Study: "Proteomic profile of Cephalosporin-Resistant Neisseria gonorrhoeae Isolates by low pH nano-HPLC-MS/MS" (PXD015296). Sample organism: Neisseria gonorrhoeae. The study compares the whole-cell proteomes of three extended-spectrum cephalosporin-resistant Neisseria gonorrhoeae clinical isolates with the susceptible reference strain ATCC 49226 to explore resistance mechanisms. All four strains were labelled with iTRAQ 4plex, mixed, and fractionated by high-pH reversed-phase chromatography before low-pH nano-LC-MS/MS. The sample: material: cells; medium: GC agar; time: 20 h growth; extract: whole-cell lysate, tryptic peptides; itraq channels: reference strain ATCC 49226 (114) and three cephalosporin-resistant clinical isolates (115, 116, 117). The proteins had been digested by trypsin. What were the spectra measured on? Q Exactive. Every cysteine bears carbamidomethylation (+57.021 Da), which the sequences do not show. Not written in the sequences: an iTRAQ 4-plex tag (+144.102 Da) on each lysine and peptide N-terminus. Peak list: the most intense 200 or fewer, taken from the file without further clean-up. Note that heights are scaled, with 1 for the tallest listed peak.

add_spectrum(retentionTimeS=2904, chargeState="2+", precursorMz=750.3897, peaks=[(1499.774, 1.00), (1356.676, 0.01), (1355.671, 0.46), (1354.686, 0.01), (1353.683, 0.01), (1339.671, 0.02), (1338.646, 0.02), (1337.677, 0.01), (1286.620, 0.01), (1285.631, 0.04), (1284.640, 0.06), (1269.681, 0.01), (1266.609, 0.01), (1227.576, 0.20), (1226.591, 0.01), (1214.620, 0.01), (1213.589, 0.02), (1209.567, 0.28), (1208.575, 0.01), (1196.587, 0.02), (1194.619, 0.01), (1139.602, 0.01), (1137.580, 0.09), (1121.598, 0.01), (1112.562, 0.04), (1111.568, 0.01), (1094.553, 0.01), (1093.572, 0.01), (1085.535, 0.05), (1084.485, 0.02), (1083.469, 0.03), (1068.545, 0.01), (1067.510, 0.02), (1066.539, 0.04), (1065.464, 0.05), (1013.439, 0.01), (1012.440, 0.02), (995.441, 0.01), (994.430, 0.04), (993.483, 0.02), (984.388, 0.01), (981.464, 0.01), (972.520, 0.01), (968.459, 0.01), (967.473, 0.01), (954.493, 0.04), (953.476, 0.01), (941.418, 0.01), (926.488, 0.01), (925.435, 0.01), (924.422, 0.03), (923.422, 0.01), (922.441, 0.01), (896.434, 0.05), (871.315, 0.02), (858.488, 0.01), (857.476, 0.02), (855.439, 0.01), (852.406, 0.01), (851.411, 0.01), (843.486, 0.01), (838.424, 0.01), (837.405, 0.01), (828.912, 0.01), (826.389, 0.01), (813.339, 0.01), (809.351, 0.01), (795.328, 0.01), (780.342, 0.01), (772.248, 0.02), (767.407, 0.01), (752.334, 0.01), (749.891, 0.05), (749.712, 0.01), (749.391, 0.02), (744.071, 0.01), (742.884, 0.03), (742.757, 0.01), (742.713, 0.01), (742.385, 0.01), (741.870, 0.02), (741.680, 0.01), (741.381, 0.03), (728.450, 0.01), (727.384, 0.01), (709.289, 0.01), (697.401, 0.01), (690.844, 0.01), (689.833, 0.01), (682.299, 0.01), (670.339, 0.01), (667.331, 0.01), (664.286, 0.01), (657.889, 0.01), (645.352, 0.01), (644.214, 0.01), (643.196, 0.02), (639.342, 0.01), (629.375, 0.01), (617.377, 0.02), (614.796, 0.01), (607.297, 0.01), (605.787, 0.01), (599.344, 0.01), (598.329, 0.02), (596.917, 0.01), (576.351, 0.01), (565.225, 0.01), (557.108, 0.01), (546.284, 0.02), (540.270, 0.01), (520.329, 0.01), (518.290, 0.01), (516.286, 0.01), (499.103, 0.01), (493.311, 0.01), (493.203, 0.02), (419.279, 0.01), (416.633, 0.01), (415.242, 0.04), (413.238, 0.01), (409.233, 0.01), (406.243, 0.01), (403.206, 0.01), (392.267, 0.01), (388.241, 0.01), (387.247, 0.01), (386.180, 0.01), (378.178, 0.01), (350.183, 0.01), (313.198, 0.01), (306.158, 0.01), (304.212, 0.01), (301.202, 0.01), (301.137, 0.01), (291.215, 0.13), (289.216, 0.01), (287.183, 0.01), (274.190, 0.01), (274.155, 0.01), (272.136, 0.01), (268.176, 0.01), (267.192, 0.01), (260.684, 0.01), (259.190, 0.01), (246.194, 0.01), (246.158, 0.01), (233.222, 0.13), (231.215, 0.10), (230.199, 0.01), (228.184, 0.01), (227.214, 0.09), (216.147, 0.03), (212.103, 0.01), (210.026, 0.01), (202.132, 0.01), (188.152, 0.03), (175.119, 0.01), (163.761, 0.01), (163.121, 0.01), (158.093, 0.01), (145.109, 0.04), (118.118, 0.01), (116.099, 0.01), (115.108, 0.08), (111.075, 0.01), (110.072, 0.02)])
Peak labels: 115.108 -> reporter ion; 145.109 -> tag ion; 188.152 -> a1; 216.147 -> b1; 259.190 -> a2; 274.190 -> y1-NH3; 287.183 -> b2; 291.215 -> y1; 387.247 -> a3; 406.243 -> y2; 415.242 -> b3; 518.290 -> a4; 546.284 -> b4; 576.351 -> y4; 607.297 -> y9++; 645.352 -> b5; 727.384 -> y5; 741.381 -> prec-H2O++; 741.870 -> prec-NH3++; 837.405 -> y6-H2O; 855.439 -> y6; 896.434 -> a7; 924.422 -> b7; 954.493 -> y7; 981.464 -> b8; 1066.539 -> a9; 1067.510 -> y8-H2O; 1085.535 -> y8; 1094.553 -> b9; 1196.587 -> y9-NH3; 1209.567 -> b10; 1213.589 -> y9; 1266.609 -> y10-H2O; 1284.640 -> y10; 1499.774 -> prec
Putative peptide: AAQMVQEGLDK, carrying a sodium ion in place of a proton (+21.982 Da) at an undetermined site
Confidence: 90%